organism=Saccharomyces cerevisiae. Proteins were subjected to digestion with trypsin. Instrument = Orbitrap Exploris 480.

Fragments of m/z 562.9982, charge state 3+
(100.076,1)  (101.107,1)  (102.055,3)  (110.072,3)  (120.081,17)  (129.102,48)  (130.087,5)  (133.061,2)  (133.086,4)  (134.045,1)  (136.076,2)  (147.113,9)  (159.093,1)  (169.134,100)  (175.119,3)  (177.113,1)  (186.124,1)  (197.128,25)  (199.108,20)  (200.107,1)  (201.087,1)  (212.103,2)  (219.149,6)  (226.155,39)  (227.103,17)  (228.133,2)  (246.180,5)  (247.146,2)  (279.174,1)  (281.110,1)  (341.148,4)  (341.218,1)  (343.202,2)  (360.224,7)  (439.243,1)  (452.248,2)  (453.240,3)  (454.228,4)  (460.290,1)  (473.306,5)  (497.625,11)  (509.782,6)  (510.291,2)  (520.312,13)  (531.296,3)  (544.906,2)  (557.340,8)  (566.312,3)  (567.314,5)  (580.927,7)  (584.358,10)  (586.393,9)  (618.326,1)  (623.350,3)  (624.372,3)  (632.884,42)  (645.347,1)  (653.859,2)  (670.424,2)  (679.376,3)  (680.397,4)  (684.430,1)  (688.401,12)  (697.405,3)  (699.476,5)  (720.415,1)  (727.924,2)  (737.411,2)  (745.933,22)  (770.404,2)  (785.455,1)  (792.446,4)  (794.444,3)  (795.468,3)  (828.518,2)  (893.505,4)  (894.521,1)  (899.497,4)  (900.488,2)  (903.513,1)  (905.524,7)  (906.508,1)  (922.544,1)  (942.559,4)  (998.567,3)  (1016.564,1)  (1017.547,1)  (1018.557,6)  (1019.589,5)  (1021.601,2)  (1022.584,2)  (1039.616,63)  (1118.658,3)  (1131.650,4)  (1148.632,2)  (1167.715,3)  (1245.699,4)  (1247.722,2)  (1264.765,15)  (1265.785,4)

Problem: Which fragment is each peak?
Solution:
- 147.113: y1 +K
- 246.180: y2 +V
- 360.224: y3 +N
- 473.306: y4 +I
- 586.393: y5 +L
- 699.476: y6 +I
- 828.518: y7 +E
- 942.559: y8 +N
- 1039.616: y9 +P
- 520.312: y9²⁺
- 1167.715: y10 +K
- 584.358: y10²⁺
- 1264.765: y11 +P
- 632.884: y11²⁺
- 697.405: y12²⁺ +E
- 745.933: y13²⁺ +P
- 497.625: y13³⁺
- 795.468: y14²⁺ +V
- 197.128: b2 +PV
- 129.102: y1-H2O
- 130.087: y1-NH3
- 1021.601: y9-H2O
- 1022.584: y9-NH3
- 624.372: y11-NH3²⁺
- 688.401: y12-H2O²⁺
- 169.134: a2
- 199.108: internal PE-CO
- 212.103: internal PN
- 226.155: internal PK
- 227.103: internal PE
- 228.133: internal IN
- 341.148: internal PNE
- 341.218: internal LIN
- 452.248: internal PEPK
- 454.228: internal PNEI
- 567.314: internal PNEIL
- 679.376: internal PKPNEI
- 680.397: internal PNEILI
- 101.107: imm. K
- 102.055: imm. E

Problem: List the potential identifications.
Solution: PVPEPKPNEILINVK
How sure: 99%
Alternative assignments: none